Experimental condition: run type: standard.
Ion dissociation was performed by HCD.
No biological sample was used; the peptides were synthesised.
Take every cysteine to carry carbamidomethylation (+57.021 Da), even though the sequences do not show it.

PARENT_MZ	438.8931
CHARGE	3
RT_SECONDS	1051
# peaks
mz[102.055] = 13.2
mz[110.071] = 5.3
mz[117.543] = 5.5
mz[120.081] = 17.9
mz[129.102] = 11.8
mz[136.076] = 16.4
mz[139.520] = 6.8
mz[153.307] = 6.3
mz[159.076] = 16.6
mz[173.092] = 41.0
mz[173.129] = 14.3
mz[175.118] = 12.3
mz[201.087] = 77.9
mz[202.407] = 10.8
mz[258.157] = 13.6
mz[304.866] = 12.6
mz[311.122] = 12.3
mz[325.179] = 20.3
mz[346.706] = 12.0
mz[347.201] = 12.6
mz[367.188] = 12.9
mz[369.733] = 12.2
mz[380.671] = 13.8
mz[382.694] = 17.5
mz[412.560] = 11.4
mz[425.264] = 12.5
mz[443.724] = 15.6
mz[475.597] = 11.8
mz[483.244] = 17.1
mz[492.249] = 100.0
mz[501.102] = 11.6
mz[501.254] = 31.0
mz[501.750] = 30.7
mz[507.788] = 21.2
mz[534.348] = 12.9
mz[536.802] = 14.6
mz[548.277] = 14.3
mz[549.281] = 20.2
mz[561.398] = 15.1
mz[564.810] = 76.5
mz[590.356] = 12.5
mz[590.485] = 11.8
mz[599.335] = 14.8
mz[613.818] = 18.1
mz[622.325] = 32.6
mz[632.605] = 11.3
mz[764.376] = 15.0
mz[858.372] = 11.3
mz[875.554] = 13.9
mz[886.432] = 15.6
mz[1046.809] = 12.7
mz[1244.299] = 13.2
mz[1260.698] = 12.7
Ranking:
1. AELPPTGTSNATR (prob. 0.99)
Modifications: none
Chemical formula: C54H91N17O21
Bonds covered: 6 of 12
Identified fragments: 175.118 y1 | 347.201 y3 | 548.277 y5 | 501.254 y10(2+) | 622.325 y12(2+) | 201.087 b2 | 258.157 y2-18 | 886.432 y9-18 | 443.724 y9-18(2+) | 492.249 y10-18(2+) | 549.281 y11-17(2+) | 173.092 a2 | 102.055 imm E